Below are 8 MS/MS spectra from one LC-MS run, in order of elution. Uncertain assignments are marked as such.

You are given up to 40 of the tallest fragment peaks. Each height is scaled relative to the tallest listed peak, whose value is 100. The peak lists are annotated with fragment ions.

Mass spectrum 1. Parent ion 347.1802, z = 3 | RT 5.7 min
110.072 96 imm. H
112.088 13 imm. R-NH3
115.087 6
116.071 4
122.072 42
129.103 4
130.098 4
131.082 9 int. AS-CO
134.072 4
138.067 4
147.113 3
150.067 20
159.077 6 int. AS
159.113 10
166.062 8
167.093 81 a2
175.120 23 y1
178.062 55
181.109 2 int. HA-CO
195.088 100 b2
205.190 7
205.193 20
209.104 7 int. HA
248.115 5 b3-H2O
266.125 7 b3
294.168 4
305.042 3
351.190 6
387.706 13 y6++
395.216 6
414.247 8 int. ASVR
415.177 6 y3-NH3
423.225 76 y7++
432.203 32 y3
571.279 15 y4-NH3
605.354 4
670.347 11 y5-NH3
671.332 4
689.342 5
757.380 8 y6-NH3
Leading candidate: GHASVRPC[+57.0215]R [98%]
Theoretical neutral mass: 1038.5141 Da
Explained intensity: 70%

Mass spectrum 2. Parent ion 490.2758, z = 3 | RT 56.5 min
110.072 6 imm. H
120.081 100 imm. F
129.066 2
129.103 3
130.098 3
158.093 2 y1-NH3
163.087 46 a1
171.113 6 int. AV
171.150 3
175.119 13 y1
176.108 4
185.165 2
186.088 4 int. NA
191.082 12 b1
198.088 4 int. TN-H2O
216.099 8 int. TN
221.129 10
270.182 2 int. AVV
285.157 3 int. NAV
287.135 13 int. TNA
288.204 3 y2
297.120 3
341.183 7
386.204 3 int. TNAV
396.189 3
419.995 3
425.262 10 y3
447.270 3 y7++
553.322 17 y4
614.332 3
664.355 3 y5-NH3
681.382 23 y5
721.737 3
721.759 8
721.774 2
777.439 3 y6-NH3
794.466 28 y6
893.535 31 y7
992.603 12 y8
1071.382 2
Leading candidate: [+43.0058]-FTNAVVLQQHIR [99%]
Theoretical neutral mass: 1467.7946 Da
Explained intensity: 85%

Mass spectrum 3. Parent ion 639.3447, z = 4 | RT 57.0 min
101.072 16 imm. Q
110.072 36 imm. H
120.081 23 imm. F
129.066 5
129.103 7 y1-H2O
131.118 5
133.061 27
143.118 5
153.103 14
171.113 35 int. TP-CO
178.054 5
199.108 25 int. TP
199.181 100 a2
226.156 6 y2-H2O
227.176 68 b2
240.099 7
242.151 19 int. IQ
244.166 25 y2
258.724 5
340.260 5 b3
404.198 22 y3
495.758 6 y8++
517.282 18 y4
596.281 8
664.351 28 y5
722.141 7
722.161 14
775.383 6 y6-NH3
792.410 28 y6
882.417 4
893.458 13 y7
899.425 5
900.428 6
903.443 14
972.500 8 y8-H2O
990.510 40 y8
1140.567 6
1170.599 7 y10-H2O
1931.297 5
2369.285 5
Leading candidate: LIIQSSNGHITTTPTPTQFLC[+57.0215]PK [90%]
Theoretical neutral mass: 2553.3261 Da
Explained intensity: 79%

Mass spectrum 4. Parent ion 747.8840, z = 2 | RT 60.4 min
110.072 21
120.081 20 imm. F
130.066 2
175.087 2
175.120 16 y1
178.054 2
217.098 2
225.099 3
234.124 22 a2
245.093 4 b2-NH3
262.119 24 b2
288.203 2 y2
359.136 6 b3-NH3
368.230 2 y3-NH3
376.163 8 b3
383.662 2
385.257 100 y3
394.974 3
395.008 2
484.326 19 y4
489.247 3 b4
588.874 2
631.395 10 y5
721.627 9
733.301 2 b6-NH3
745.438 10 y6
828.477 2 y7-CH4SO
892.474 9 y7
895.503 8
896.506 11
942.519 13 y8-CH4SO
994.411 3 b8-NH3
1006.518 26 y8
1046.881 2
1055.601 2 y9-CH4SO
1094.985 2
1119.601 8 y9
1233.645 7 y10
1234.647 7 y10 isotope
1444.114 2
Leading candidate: NFNLNM[+15.9949]NFVPLR [99%]
Theoretical neutral mass: 1493.7449 Da
Explained intensity: 82%

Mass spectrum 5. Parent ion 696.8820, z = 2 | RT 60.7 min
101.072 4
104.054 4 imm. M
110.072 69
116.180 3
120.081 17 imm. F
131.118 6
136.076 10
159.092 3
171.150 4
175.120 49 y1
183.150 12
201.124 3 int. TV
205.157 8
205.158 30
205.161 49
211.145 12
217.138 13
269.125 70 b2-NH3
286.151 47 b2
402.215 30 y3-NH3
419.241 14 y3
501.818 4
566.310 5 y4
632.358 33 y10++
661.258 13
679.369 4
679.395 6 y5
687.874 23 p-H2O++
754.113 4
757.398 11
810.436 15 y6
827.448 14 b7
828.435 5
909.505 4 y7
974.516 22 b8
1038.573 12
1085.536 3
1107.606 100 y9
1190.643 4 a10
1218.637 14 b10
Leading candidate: ERPTVMLFPFR [99%]
Theoretical neutral mass: 1391.7384 Da
Explained intensity: 63%

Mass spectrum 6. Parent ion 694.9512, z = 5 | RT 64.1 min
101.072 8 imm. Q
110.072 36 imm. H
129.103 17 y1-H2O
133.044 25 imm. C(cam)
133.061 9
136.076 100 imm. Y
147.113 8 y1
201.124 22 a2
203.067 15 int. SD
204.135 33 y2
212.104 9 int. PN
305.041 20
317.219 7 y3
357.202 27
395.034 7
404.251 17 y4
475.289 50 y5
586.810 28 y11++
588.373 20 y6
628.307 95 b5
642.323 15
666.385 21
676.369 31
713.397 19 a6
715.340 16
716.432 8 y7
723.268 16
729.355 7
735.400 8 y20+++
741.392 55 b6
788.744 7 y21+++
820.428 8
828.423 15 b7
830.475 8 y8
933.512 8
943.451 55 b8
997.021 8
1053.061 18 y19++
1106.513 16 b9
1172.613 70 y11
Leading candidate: VERENLSDYC[+57.0215]VLGQRPMHLPNMNQLASLGK via the M+1 peak [70%]; alternatively VERENLSDYC[+57.0215]VLGQ[+0.9840]RPMHLPNMNQLASLGK [15%]

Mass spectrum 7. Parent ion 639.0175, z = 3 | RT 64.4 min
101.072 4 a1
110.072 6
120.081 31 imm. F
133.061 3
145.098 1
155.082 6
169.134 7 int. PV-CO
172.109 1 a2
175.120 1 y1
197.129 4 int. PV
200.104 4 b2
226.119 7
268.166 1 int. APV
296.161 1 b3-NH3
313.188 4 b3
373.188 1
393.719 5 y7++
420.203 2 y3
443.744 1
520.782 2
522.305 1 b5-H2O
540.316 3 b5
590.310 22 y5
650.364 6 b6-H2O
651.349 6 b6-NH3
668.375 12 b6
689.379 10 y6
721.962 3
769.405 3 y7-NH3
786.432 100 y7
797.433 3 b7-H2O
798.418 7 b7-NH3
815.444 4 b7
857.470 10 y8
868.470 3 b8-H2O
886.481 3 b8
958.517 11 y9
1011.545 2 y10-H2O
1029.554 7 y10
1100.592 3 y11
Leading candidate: QAILNQFAATAPVGINMR [99%]
Theoretical neutral mass: 1914.0146 Da
Explained intensity: 90%

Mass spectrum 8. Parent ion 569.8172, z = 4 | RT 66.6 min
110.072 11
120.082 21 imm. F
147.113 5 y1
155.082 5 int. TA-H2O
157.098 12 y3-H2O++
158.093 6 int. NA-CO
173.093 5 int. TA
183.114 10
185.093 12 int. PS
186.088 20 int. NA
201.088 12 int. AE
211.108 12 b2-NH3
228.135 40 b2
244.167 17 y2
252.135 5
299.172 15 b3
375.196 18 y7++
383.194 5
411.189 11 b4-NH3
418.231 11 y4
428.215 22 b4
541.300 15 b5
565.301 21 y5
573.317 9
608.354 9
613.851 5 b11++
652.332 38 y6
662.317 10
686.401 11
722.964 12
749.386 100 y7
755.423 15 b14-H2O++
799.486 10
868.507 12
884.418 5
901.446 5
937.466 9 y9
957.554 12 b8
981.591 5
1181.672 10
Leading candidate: INAELLFRPTALSTPSFSSPK [99%]
Theoretical neutral mass: 2275.2212 Da
Explained intensity: 78%

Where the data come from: Sample species: Homo sapiens. For digestion, trypsin was used. Fragmentation method: HCD.